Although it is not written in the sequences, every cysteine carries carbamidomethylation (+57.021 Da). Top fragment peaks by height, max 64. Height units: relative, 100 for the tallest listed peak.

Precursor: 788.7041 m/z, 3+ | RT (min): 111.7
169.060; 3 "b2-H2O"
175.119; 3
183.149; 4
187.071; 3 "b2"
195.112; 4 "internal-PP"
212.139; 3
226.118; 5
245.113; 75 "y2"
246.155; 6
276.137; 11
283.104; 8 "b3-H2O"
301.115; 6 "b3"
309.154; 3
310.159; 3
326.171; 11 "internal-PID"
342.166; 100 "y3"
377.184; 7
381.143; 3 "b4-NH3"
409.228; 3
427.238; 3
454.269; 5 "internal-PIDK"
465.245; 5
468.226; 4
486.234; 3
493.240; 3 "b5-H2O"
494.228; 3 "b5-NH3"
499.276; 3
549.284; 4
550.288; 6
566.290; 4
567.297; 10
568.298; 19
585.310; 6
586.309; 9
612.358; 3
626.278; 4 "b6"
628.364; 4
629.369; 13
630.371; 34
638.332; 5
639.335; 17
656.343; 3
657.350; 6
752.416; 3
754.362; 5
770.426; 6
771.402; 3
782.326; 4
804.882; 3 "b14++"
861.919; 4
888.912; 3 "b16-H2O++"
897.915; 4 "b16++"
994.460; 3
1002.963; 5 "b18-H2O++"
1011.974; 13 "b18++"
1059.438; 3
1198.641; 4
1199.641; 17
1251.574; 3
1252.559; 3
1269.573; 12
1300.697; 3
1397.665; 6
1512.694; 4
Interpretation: EGNPIDKPIYNHETGELDPPE - probable
Modified residues: none; Elemental formula: C103H154N26O38; Theoretical neutral mass: 2363.0917 Da; Precursor mass error: -0.5 ppm; Share of listed intensity explained: 47%; Cleavages seen: 7 of 20; Measured neutral mass: 2363.090 Da; Peptide ends: one end was not made by the enzyme; Order taken from the database: E1-G2, P4-D6, K7-T14, G15-E16, L17-D18, P20-E21

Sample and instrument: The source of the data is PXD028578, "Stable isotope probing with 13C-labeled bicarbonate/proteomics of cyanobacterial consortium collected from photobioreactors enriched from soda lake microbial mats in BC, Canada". Species sampled: Phormidium sp. OSCR. Recorded for this sample: material: cell pellet; treatment: 13C-bicarbonate (2% 13C); setting: stirred photobioreactor, 16:8 h light:dark. The sample was digested using trypsin. Fragment spectra were generated by HCD and measured on Q Exactive.